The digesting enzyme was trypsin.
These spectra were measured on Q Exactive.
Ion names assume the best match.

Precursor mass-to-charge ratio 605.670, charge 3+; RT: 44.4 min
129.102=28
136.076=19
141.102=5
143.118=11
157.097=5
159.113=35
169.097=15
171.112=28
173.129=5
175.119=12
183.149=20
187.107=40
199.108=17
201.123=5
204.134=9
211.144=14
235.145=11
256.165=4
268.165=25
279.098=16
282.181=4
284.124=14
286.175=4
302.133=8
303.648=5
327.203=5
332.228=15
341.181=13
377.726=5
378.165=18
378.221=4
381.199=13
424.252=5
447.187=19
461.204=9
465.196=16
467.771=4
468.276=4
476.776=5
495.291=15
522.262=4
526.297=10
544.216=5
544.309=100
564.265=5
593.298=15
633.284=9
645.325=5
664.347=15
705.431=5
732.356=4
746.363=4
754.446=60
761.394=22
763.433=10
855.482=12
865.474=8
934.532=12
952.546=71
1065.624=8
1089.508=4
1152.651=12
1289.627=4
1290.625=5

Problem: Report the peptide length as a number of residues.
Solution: Residue count: 17.

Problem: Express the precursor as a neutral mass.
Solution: A neutral mass of 1813.988 Da follows from (m/z − 1.00728) × 3.

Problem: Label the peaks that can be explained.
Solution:
m/z 204.134: y2 +GK
m/z 332.228: y3 +K
m/z 544.309: y5 +PD
m/z 754.446: y7 +PI
m/z 377.726: y7++
m/z 952.546: y9 +PT
m/z 476.776: y9++
m/z 1065.624: y10 +L
m/z 1152.651: y11 +S
m/z 187.107: b2 +VS
m/z 286.175: b3 +V
m/z 564.265: b5 +YD
m/z 129.102: y1-H2O
m/z 526.297: y5-H2O
m/z 934.532: y9-H2O
m/z 467.771: y9-H2O++
m/z 169.097: b2-H2O
m/z 268.165: b3-H2O
m/z 645.325: b6-H2O
m/z 732.356: b7-H2O
m/z 159.113: a2
m/z 171.112: internal-PT-CO
m/z 173.129: internal-SL-CO
m/z 183.149: internal-LP-CO
m/z 199.108: internal-PT
m/z 201.123: internal-SL
m/z 211.144: internal-LP
m/z 279.098: internal-YD
m/z 284.124: internal-DVS-H2O
m/z 302.133: internal-DVS
m/z 341.181: internal-PDK
m/z 378.165: internal-VYD
m/z 465.196: internal-SVYD
m/z 136.076: immonium Y
m/z 468.276: y9-H2O++ isotope

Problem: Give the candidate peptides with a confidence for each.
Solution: VSVYDVSLPTPIPDKGK
Estimated confidence: 0.99
Alternatives: none

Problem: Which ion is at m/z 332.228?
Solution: Assignment for m/z 332.228: y3, i.e. the last 3 residues (KGK), charge 1+.